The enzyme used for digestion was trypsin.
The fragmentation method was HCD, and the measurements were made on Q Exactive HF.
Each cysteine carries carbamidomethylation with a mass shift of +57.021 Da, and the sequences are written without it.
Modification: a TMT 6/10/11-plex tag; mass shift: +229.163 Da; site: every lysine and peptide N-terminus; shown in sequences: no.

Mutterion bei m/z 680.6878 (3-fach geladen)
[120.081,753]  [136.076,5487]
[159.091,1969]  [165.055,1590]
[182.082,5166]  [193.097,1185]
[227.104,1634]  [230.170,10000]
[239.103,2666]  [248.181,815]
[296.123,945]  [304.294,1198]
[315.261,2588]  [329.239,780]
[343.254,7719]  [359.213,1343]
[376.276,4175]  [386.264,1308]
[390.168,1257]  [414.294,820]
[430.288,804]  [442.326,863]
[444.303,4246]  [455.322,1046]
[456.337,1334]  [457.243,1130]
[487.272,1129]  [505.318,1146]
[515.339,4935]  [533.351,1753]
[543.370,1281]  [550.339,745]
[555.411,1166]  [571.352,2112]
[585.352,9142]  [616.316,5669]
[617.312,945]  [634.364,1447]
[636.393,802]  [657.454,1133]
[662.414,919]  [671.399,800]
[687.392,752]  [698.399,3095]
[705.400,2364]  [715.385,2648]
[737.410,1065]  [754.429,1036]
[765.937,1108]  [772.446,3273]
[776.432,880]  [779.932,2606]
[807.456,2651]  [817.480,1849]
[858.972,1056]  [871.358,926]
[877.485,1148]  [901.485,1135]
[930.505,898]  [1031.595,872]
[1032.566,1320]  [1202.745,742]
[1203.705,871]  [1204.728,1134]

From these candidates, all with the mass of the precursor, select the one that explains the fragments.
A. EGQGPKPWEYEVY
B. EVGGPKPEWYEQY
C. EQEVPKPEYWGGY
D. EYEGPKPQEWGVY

C (EQEVPKPEYWGGY).

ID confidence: 99%
Annotated peaks: 136.076 -> imm(Y); 159.091 -> imm(W); 182.082 -> y1; 230.170 -> intact tag; 239.103 -> y2; 296.123 -> y3; 359.213 -> b1; 390.168 -> internal-PEY; 487.272 -> b2; 585.352 -> b6++; 616.316 -> b3; 687.392 -> a4; 698.399 -> b8++; 715.385 -> b4; 779.932 -> b9++; 871.358 -> y7; 901.485 -> b11++